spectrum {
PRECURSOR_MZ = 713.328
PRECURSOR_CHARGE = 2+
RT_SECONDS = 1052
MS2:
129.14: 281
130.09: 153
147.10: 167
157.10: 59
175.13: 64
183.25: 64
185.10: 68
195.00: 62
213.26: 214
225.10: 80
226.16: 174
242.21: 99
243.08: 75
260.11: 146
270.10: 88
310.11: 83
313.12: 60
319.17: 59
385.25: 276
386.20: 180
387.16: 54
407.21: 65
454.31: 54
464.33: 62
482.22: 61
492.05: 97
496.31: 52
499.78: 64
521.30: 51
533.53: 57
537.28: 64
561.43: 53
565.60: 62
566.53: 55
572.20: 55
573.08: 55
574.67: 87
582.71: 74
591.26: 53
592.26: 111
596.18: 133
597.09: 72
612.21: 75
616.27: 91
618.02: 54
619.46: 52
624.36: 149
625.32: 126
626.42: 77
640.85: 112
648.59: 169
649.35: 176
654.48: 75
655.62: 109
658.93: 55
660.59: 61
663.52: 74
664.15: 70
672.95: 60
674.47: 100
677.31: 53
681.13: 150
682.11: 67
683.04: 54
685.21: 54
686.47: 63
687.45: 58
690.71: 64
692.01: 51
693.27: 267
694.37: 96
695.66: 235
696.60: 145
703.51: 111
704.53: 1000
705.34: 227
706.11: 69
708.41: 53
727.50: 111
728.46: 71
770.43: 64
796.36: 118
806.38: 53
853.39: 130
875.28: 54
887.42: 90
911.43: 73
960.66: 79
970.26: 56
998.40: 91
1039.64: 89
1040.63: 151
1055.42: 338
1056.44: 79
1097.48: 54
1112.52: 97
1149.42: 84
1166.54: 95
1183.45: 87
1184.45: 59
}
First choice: QNKGSDDC(+57.02)GGFLK (99%)
PTMs: carbamidomethylation on C8; Explained intensity: 34%; Observed mass: 1424.641 Da; Peptide ends: one end was not made by the enzyme; Stretches of unproven order: D7-C8
Fragment ions: y1-H2O (129.14); y1 (147.10); b2-H2O (225.10); b2-NH3 (226.16); y2-H2O (242.21); y2 (260.11); y3 (407.21); y4 (464.33); y9 2+ (499.78); y5 (521.30); y11 2+ (592.26); b6-H2O (612.21); y12 2+ (649.35); parent-H2O 2+ (704.53); y7 (796.36); y8 (911.43); y9 (998.40); y10 (1055.42); y10 isotope (1056.44); b11-NH3 (1149.42); y11-NH3 or b11 (1166.54); y11 (1183.45); y11 isotope (1184.45)

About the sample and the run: The sample is from Sus scrofa domesticus. Extracellular vesicles isolated by differential ultracentrifugation and 0.22 µm filtration; lysed in 8 M urea, trypsin digested; nano-LC C18 75 min gradient on UltiMate 3000 coupled to Orbitrap Fusion Lumos, positive mode, data-dependent acquisition. Experimental condition: strain: Duroc; material: seminal plasma extracellular vesicles; method: nano-LC C18, Orbitrap Fusion Lumos, positive mode, data-dependent acquisition. Enzymatic digestion was performed using trypsin. Ions fragmented via HCD. Low-resolution MS/MS; allow 0.5 m/z on fragment masses.